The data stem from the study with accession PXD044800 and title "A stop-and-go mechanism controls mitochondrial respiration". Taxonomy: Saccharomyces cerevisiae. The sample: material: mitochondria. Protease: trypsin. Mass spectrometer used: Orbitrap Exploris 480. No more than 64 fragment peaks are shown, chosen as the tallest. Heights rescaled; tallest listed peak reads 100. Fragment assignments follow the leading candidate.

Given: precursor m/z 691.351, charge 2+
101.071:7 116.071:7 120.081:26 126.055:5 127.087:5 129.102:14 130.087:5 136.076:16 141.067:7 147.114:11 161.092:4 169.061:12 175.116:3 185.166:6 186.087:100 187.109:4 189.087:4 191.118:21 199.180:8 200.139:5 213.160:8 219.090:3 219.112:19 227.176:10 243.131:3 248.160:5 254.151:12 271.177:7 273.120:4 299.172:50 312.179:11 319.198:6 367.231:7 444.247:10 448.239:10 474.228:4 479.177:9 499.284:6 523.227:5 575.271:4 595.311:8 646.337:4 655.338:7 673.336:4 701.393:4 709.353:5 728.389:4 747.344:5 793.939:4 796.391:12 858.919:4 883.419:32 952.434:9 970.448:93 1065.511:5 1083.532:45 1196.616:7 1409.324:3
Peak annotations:
147.114	y_1
248.160	y_2
319.198	y_3
448.239	y_4
595.311	y_5
709.353	y_6
796.391	y_7
883.419	y_8
970.448	y_9
1083.532	y_10
1196.616	y_11
186.087	b_2
299.172	b_3
499.284	b_5
129.102	y_1-18
130.087	y_1-17
952.434	y_9-18
1065.511	y_10-18
169.061	b_2-17
655.338	b_7-18
271.177	a_3
199.180	LL-28 internal
227.176	LL internal
120.081	imm F
Suggested sequence: ANLLSSSNFEATK, 99%
Modified residues: none
Calculated mass: 1380.6885 Da
Intensity explained: 68%
Bond coverage: 11 of 12
Protein's organism: Saccharomyces cerevisiae
Measured neutral mass: 1380.687 Da
Residues the ladder does not order: A1-N2